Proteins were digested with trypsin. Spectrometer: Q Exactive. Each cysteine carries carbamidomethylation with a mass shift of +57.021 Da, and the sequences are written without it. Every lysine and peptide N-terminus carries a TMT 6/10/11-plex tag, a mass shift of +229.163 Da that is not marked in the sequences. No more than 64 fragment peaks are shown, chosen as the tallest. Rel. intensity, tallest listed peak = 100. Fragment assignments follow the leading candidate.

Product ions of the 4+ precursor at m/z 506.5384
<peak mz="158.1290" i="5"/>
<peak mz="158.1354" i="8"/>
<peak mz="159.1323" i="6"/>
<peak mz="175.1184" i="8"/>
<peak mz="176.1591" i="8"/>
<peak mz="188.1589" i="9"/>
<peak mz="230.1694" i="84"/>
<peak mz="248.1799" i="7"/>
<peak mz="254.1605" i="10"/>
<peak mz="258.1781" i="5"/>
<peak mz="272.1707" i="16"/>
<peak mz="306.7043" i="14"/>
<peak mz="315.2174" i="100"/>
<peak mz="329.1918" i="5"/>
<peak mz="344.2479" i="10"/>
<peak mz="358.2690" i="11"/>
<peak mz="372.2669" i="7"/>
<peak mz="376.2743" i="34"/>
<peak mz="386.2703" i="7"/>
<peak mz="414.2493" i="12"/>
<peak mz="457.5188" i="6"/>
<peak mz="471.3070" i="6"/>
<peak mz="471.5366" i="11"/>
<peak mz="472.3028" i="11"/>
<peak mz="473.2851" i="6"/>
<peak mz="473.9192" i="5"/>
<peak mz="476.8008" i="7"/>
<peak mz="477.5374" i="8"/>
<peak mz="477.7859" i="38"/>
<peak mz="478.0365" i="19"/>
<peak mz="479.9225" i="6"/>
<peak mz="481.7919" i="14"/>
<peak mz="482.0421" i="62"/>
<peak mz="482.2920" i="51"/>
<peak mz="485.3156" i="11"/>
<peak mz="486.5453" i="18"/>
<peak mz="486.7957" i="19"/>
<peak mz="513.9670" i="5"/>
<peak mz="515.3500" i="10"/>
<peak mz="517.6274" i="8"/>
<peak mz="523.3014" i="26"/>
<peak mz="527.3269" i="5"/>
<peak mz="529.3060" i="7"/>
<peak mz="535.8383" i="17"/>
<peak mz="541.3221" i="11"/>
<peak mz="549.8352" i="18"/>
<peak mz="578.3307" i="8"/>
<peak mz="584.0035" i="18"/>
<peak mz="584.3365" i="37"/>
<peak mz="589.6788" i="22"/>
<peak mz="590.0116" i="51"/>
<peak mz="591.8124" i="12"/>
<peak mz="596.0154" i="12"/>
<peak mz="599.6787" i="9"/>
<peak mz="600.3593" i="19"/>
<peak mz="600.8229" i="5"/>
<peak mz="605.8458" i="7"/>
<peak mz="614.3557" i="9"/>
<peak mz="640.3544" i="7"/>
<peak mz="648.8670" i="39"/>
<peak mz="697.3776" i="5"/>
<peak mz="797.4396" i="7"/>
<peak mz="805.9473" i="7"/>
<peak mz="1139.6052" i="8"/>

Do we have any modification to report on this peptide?
Yes, it bears phosphorylation on S7.

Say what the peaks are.
376.2743: y1+ +K, 315.2174: y3++ +PR, 386.2703: b1+ +R, 372.2669: b2++ +K, 485.3156: b4++ +PE, 549.8352: b5++ +E, 614.3557: b6++ +E, 515.3500: y2-NH3+, 258.1781: y2-NH3++, 306.7043: y3-NH3++, 414.2493: y5-H3PO4++, 591.8124: y8-H3PO4++, 476.8008: b4-NH3++, 541.3221: b5-NH3++, 605.8458: b6-NH3++, 648.8670: b7-H3PO4++, 482.0421: precursor-H3PO4++++, 230.1694: intact tag, 482.2920: precursor-H3PO4++++ isotope

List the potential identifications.
RKPEEES[Phospho]PRK, confident, 99%